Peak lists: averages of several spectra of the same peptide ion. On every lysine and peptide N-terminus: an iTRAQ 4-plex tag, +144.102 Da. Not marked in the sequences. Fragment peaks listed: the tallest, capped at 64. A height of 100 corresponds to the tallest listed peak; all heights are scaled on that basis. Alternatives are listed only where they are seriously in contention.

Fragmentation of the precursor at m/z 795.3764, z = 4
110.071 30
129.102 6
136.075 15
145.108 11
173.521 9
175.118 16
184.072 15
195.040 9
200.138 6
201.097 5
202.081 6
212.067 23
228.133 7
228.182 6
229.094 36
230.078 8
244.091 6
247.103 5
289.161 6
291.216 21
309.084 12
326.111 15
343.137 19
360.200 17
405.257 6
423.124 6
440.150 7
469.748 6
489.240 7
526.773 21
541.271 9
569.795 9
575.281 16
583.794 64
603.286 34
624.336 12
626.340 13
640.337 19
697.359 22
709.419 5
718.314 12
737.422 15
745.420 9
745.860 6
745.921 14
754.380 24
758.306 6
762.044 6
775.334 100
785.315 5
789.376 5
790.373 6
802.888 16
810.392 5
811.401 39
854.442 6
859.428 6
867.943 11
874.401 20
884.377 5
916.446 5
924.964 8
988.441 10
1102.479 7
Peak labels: imm(H) 110.071 | intact tag 145.108 | y1 175.118 | internal SN-H2O 184.072 | internal NI-CO 200.138 | internal NN-CO 201.097 | internal SN 202.081 | internal NI 228.133 | internal NN 229.094 | internal DN 230.078 | internal NE 244.091 | y2 289.161 | internal NNN 343.137 | y3 360.200 | b7(2+) 469.748 | y4 489.240 | b8(2+) 526.773 | b13(3+) 541.271 | b9-NH3(2+) 575.281 | b9(2+) 583.794 | y5 603.286 | b4 624.336 | b10(2+) 640.337 | b11(2+) 697.359 | a5 709.419 | y6 718.314 | b5 737.422 | b12-NH3(2+) 745.860 | b12(2+) 754.380 | y7-NH3 758.306 | y7 775.334 | b13-NH3(2+) 802.888 | b13(2+) 811.401 | b14(2+) 867.943 | y8 874.401 | b15-NH3(2+) 916.446 | b15(2+) 924.964 | y9 988.441 | y10 1102.479
Best match: ERGHISNNNINNNINNNNNVGDNEANR
Assignment confidence: almost certain
PTMs: only the fixed ones

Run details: Material from Plasmodium falciparum was analysed. The spectra were recorded with HCD fragmentation.